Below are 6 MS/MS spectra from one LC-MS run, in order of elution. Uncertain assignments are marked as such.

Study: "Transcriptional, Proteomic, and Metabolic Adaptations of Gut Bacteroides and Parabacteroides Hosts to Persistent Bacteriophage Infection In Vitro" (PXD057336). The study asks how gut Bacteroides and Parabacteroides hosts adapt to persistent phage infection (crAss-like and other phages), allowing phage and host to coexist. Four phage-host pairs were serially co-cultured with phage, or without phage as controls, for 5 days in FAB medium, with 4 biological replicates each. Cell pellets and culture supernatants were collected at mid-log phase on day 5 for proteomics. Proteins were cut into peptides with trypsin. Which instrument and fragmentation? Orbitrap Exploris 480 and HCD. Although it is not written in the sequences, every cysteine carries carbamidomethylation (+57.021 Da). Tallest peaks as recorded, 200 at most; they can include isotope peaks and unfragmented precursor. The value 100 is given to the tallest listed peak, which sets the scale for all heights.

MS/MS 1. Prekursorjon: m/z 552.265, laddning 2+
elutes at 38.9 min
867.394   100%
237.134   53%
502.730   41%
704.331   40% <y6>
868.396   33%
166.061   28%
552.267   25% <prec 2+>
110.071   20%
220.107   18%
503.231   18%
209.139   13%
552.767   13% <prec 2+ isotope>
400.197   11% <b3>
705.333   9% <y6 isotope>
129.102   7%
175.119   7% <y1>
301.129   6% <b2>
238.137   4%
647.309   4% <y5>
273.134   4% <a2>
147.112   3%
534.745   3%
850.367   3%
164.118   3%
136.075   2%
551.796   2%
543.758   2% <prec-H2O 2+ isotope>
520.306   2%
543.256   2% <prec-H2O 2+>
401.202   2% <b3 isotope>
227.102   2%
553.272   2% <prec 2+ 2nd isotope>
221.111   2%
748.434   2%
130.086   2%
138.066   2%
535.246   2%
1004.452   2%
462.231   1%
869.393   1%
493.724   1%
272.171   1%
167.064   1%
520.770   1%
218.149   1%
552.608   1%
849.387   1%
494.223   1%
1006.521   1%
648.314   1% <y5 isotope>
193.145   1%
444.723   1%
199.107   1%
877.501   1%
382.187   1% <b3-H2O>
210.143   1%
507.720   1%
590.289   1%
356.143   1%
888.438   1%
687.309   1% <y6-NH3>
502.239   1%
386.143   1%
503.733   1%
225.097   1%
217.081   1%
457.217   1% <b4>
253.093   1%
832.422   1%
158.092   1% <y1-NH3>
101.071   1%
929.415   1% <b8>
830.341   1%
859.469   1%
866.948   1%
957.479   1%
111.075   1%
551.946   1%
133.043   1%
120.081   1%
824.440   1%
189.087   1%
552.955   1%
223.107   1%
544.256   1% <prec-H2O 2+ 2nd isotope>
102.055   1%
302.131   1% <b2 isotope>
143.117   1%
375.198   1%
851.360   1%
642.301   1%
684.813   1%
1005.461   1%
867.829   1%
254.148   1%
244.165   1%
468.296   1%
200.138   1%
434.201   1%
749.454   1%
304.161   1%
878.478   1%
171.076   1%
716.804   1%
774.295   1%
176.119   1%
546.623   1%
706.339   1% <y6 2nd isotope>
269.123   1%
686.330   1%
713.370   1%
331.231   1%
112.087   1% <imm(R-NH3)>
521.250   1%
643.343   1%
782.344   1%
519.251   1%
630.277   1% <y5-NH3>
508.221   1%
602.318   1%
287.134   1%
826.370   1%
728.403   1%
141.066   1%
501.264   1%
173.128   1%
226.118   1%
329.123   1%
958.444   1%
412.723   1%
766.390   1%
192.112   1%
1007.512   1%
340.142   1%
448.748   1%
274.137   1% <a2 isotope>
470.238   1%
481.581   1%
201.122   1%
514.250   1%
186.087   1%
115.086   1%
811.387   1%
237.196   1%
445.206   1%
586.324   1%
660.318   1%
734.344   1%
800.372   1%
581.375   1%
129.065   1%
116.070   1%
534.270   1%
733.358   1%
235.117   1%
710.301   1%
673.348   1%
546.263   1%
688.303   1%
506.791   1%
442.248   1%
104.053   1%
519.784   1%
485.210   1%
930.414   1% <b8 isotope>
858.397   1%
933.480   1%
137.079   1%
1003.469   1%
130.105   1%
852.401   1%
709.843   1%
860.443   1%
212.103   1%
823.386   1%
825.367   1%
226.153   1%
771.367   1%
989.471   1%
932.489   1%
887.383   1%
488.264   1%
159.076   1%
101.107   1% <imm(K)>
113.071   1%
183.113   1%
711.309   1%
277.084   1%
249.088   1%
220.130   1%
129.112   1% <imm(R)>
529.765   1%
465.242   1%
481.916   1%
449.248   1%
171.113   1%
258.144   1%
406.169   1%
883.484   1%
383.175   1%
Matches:
1. WNVGDNDKR (50%)
Looks chimeric with: TDCM(ox)LHIAK (2+, m/z 552.76): y1 147.112, b2 217.081, y2 218.149, y3 331.231, y4 468.296, y5 581.375, y7 888.438, y8 1003.469

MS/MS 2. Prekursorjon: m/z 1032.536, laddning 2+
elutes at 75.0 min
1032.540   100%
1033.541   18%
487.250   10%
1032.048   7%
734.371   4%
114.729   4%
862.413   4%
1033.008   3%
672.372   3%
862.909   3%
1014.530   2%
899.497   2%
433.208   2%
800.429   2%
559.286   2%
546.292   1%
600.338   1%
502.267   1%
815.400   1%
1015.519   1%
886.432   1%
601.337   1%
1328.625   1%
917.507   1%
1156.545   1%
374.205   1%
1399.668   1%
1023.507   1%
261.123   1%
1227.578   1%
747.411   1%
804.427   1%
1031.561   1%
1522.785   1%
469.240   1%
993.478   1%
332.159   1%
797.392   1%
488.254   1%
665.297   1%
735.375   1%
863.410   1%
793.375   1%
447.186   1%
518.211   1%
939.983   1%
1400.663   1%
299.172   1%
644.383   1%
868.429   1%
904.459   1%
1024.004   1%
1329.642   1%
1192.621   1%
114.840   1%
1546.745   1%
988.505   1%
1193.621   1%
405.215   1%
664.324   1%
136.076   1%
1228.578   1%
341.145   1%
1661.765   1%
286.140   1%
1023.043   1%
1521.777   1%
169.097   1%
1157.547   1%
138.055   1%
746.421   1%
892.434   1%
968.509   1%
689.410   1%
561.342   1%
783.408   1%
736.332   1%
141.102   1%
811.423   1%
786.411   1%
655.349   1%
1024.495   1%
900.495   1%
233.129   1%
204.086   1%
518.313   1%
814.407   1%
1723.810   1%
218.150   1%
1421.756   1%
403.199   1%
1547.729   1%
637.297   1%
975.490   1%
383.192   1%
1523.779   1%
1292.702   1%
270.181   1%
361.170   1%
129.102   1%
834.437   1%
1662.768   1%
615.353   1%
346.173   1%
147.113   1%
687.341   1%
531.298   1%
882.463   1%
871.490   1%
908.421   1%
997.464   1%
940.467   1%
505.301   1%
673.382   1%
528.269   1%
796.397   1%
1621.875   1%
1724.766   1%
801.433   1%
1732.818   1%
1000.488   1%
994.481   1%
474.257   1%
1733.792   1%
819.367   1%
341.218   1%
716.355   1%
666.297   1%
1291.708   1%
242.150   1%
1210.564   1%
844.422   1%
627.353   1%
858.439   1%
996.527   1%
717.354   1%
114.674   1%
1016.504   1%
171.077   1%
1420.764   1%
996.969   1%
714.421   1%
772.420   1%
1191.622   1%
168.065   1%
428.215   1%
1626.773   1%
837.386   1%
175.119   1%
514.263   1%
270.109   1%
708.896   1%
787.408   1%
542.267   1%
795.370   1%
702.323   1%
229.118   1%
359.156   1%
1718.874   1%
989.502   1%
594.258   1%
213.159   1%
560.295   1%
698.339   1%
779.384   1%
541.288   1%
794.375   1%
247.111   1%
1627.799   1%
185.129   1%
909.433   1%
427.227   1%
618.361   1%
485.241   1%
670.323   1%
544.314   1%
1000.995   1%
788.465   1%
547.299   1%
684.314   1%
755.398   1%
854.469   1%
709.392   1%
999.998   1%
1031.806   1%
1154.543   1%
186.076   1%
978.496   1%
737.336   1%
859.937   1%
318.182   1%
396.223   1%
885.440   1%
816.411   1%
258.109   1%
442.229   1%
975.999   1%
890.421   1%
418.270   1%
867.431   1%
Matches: not identified

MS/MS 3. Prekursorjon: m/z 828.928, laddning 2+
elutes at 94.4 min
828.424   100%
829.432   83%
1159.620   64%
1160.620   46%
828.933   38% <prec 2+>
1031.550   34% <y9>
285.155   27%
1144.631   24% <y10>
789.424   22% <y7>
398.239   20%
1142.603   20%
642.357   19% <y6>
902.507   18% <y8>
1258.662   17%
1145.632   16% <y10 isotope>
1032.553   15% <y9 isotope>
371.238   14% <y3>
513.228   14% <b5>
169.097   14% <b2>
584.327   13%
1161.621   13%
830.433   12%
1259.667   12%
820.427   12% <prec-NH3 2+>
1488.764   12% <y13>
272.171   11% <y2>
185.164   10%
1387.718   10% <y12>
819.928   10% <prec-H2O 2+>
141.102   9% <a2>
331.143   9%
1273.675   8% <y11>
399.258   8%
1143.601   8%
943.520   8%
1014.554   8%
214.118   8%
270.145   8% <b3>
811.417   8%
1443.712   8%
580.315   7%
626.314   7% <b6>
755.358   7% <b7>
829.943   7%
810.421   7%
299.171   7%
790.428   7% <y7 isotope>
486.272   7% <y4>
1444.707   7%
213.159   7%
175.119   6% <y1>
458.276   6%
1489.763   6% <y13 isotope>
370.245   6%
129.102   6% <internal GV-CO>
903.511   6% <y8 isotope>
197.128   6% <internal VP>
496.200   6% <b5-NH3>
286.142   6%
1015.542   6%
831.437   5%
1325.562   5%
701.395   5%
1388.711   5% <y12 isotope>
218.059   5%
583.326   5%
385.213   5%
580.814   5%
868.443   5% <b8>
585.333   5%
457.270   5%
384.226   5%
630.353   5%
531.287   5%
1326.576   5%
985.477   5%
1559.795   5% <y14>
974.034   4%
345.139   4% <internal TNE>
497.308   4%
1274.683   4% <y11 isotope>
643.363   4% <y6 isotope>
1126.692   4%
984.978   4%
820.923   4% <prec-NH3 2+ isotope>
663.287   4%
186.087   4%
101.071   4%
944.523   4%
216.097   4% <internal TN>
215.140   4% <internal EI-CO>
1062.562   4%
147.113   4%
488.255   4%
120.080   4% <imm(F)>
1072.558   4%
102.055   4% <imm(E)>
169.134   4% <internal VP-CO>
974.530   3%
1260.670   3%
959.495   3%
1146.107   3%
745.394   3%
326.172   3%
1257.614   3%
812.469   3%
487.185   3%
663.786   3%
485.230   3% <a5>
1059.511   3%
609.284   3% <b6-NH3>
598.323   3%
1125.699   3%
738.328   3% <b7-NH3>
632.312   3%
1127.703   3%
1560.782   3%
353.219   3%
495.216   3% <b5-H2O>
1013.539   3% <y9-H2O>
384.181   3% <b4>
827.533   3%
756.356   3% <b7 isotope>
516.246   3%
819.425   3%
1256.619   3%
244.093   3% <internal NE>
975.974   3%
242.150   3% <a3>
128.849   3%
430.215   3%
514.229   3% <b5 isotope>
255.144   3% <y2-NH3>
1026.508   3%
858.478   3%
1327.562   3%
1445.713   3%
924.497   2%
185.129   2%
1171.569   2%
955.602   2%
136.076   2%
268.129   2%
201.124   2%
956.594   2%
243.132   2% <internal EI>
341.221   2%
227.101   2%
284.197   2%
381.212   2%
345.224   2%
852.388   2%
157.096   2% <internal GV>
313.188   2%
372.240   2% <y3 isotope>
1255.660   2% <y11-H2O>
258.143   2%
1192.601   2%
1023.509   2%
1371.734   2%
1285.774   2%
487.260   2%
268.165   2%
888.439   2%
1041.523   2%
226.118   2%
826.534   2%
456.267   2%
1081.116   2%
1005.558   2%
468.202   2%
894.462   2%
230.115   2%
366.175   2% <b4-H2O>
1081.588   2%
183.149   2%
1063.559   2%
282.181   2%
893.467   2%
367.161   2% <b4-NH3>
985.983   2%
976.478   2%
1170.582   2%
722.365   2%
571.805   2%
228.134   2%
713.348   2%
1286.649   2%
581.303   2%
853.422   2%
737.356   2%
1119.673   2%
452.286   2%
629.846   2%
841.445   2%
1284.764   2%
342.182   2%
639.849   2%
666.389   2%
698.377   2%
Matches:
1. PATNEIELFGVDVPR (90%)
Explained intensity: 35%

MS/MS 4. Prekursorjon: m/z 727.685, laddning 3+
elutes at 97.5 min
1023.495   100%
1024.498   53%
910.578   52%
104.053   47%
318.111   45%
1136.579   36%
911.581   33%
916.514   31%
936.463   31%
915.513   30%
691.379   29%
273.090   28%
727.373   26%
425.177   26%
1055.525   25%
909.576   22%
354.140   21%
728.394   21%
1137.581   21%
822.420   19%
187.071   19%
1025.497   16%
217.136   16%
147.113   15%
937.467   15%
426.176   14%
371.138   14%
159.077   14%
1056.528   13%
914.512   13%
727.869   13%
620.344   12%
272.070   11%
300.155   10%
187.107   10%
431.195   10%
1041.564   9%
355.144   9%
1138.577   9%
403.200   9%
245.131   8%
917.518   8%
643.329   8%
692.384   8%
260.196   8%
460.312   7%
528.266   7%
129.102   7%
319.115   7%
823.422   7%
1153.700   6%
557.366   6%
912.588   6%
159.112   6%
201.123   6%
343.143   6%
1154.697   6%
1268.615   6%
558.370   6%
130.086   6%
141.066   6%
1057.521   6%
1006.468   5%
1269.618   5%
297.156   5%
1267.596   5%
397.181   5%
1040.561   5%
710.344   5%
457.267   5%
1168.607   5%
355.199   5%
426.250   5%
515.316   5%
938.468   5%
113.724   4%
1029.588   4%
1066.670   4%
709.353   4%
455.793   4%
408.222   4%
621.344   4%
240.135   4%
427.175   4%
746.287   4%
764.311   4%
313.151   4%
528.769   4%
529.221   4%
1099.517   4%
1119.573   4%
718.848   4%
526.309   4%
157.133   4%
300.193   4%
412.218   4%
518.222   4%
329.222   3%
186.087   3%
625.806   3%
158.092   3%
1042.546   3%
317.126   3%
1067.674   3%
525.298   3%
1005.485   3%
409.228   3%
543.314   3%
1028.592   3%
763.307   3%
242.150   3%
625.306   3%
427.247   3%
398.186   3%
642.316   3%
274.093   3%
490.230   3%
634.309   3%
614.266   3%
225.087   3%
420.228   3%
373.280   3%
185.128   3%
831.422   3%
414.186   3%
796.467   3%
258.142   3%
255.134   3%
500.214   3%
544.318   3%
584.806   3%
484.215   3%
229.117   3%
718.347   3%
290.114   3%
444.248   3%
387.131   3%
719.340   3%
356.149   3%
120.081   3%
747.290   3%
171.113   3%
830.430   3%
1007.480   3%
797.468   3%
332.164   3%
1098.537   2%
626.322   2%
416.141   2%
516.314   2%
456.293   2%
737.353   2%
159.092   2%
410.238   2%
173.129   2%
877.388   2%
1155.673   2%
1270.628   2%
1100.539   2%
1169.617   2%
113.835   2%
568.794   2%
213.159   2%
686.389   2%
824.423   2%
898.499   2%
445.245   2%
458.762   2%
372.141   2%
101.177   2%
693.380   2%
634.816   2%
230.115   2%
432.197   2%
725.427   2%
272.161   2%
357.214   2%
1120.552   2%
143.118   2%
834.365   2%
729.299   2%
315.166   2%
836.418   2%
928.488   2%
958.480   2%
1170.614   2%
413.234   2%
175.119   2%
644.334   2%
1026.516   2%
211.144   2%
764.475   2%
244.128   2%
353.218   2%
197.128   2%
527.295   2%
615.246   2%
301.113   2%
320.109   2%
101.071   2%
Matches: unidentified
A peptide near this m/z would explain some peaks: DAMLSNMACSLIK (2+, m/z 727.34): y1 147.113, b2 187.071, y2 260.196, b3 318.111, y3 373.280, b4 431.195, y4 460.312, y5 620.344, y6 691.379, b7 763.307, y7 822.420, y8 936.463, y9 1023.495, y10 1136.579

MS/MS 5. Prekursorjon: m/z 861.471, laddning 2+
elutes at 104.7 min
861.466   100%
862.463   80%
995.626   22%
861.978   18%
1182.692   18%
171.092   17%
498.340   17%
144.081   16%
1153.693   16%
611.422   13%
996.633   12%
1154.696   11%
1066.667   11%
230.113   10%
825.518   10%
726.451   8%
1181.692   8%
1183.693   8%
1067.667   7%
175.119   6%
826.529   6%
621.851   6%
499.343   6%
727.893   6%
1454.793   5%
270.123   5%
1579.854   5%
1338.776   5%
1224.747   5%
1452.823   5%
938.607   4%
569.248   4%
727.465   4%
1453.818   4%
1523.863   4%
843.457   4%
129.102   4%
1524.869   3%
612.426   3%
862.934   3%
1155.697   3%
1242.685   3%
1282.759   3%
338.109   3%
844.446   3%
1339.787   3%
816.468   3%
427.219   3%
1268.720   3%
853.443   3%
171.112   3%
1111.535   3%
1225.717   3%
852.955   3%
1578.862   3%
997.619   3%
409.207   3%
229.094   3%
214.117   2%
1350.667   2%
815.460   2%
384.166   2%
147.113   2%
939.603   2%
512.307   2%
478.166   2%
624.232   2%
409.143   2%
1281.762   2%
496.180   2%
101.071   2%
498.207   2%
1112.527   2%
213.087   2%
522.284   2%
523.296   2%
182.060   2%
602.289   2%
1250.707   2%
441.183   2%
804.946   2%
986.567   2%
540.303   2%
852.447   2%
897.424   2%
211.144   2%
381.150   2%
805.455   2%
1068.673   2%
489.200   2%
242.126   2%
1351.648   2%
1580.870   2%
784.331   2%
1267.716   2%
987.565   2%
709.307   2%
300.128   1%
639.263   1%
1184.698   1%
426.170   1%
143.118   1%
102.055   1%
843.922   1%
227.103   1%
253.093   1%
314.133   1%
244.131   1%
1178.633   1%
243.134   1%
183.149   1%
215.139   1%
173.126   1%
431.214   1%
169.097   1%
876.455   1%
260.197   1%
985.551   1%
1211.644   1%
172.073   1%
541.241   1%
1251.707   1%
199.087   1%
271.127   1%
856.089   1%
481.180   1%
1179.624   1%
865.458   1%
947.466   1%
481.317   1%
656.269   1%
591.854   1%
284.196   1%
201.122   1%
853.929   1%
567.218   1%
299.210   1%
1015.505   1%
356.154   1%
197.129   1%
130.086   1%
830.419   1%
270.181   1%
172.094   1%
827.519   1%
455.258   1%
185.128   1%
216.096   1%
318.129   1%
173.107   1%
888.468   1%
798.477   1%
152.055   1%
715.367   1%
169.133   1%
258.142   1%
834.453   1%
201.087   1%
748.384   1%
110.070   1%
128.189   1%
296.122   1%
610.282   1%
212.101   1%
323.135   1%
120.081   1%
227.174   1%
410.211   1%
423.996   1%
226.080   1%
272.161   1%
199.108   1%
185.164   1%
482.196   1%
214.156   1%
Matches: no confident match

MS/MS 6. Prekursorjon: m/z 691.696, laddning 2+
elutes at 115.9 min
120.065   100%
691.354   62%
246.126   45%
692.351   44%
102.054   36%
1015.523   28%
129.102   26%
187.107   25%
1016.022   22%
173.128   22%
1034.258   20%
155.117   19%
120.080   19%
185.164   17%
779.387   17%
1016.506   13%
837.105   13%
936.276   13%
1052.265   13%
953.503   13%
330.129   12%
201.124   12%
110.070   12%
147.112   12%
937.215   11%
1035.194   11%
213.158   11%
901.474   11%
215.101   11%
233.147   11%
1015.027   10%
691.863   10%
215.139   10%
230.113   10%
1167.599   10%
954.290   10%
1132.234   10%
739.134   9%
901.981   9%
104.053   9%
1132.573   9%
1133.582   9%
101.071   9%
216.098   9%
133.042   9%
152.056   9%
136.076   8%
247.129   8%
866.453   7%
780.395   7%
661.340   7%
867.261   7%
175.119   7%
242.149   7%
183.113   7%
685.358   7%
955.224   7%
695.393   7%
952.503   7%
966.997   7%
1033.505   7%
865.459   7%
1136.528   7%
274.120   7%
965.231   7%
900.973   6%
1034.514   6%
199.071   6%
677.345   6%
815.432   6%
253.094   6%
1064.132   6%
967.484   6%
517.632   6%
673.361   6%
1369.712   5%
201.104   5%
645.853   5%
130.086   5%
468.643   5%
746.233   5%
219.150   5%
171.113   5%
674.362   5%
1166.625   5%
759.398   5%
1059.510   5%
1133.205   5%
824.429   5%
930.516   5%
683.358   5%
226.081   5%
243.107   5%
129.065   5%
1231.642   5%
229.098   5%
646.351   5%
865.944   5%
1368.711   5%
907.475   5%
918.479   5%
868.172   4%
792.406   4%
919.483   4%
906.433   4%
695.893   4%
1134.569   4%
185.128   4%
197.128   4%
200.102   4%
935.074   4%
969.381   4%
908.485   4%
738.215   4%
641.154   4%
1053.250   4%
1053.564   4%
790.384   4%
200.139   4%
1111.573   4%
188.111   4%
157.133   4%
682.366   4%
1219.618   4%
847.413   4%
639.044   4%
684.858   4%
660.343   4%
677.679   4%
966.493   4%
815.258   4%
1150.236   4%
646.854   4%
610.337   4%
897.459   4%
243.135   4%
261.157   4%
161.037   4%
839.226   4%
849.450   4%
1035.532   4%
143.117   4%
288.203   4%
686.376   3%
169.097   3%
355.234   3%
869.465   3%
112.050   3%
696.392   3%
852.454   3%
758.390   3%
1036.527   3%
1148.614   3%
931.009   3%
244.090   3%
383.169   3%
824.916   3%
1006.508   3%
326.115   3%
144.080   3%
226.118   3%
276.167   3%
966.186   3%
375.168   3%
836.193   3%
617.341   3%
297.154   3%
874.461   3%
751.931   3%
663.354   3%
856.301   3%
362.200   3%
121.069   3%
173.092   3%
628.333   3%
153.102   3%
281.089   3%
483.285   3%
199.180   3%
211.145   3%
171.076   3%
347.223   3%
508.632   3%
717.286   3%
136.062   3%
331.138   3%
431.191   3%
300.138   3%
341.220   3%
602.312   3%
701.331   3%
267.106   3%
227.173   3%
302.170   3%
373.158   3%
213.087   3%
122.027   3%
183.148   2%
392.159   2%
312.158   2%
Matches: no confident match
A peptide near this m/z would explain some peaks: CITNNEPMATLFHVVDKENCVIR (4+, m/z 690.84): y1 175.119, b2 274.120, y2 288.203, b3 375.168, y5 661.340, y6 790.384, y7 918.479, y8 1033.505, y9 1132.573, y10 1231.642, y11 1368.711